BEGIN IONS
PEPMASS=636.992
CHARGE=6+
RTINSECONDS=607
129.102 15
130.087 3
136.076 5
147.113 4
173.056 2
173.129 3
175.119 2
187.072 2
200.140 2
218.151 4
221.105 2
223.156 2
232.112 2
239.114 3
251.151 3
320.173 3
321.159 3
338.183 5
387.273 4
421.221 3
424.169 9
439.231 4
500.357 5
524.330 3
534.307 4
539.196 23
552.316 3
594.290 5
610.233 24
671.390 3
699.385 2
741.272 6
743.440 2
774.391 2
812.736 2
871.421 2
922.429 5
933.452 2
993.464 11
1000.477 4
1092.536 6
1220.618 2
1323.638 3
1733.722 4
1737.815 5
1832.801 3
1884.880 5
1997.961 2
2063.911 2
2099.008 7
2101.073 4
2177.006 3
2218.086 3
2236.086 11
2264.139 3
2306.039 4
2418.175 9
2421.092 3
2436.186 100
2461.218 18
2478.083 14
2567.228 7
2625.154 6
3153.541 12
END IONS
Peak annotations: 136.076 is imm(Y), 175.119 is y(1), 223.156 is a(2), 251.151 is b(2), 387.273 is y(3), 500.357 is y(4), 594.290 is b(5), 699.385 is b(12)-H2O++, 743.440 is y(6), 933.452 is b(8)
Peptide matches:
#1 HLVDEPQNLIKQNCDQFEKLGEYGFQNELIVR, weak

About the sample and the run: Peptides were generated by digestion with trypsin. What were the spectra measured on? Q Exactive.